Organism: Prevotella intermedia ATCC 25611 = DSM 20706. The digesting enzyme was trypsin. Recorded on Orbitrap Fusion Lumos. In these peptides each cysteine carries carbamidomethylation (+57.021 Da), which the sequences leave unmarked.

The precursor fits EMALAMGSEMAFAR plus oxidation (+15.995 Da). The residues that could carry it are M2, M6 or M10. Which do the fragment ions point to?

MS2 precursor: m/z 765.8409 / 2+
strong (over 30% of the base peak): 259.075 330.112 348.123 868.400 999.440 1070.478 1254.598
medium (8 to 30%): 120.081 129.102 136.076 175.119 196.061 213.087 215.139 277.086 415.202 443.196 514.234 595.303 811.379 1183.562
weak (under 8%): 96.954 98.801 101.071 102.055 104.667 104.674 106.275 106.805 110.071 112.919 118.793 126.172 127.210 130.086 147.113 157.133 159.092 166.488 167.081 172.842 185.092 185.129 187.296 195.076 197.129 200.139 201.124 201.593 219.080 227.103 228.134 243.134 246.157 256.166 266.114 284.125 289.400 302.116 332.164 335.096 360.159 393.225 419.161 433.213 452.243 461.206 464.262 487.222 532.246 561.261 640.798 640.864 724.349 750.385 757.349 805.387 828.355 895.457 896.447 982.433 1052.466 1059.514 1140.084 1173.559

site: M2 | peptide: EM(+15.99)ALAMGSEMAFAR. M2 fits y9 at 999.440, y10 at 1070.478 and y12 at 1254.598; the alternative, M6, fails to. With the modification on M2 there is a fit to y8 at 868.400, y9 at 999.440 and y10 at 1070.478; with it on M10 there is not.

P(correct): 99%
Fragment ions: 102.06 a1 | 120.08 imm F | 157.13 int. AL-CO | 175.12 y1 | 185.13 int. AL | 213.09 b2-CH4SO | 219.08 int. M(+15.99)A | 246.16 y2 | 256.17 int. ALA | 259.08 b2-H2O | 277.09 b2 | 284.13 b3-CH4SO | 330.11 b3-H2O | 332.16 int. M(+15.99)AL | 348.12 b3 | 393.23 y3 | 419.16 int. SEMA | 433.21 a4 | 443.20 b4-H2O | 461.21 b4 | 464.26 y4 | 514.23 b5-H2O | 532.25 b5 | 595.30 y5 | 724.35 y6 | 811.38 y7 | 868.40 y8 | 999.44 y9 | 1052.47 y10-H2O | 1070.48 y10 | 1183.56 y11 | 1254.60 y12